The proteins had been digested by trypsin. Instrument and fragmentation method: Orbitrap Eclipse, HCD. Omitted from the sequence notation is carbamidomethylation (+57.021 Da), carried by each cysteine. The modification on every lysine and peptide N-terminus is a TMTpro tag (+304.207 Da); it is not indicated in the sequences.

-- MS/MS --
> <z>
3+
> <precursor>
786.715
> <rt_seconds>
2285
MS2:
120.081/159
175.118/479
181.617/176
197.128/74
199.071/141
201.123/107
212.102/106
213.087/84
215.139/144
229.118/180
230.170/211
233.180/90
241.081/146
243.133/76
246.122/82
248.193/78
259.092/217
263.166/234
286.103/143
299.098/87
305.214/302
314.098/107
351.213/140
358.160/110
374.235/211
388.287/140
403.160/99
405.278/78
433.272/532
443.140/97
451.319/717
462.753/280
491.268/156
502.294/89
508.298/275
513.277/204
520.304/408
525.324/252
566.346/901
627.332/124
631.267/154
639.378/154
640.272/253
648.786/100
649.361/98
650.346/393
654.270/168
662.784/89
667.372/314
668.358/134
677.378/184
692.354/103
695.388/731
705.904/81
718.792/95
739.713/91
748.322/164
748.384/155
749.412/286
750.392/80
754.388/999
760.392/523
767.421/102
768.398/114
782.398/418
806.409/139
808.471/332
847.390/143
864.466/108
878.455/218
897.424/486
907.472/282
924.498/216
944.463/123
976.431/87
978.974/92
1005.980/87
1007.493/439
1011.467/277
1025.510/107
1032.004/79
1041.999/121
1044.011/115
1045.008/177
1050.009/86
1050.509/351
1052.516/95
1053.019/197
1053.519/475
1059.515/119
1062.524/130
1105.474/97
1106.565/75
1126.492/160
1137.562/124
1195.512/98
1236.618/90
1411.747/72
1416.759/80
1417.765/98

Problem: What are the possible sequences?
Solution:
#1 S(ph)FEVEEVETPNSTPPRR (99%)

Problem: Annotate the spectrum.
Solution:
- Imm-F, 120.081
- y1, 175.118
- y4 2+, 263.166
- intact tag, 305.214
- int PPR, 351.213
- int EVE, 358.160
- y8 2+, 462.753
- y4-NH3, 508.298
- y9 2+, 513.277
- y4, 525.324
- y11 2+, 627.332
- b3-H3PO4, 650.346
- y6-H2O, 695.388
- b3, 748.322
- b4-H3PO4, 749.412
- b4, 847.390
- b5-H3PO4, 878.455
- y8-NH3, 907.472
- y8, 924.498
- b5, 976.431
- b6-H3PO4, 1007.493
- b6, 1105.474
- b7-H3PO4, 1106.565
- y10-NH3, 1137.562

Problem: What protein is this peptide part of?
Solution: Septin-9 (SEPTIN9, Q9UHD8), residues 30 to 46.

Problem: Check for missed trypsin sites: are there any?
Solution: It contains 1, located after R16.

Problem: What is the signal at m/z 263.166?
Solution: Ion: y4 2+. m/z: 263.166. Corresponds to the last 4 residues (PPRR), charge 2+.

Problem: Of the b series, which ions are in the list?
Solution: b3, b4, b5 and b6.